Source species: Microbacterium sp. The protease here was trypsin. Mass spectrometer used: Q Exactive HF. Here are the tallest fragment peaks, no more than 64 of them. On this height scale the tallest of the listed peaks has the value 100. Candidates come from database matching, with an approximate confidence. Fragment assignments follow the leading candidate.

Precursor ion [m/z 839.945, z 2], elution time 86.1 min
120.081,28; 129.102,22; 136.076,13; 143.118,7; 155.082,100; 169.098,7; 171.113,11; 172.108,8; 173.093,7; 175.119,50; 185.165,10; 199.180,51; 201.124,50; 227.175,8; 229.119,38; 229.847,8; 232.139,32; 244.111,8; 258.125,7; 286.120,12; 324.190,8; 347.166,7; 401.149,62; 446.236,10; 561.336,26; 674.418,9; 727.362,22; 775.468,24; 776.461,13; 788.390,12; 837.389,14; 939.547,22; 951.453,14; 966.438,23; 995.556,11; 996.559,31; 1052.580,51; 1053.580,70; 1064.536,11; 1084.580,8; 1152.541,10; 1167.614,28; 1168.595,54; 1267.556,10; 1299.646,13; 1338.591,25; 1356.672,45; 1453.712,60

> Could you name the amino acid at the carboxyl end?
Arginine [R].

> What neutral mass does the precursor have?
The expression (m/z − 1.00728) × 2 evaluates to 1677.875 Da.

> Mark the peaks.
175.119	y1
561.336	y5
674.418	y6
775.468	y7
995.556	y9
1052.580	y10
1167.614	y11
227.175	b2
199.180	a2
286.120	int PGM
401.149	int PGMD
136.076	immonium Y

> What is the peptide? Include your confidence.
LIPGMDGGYTIATLTR
Confidence in the match: 0.99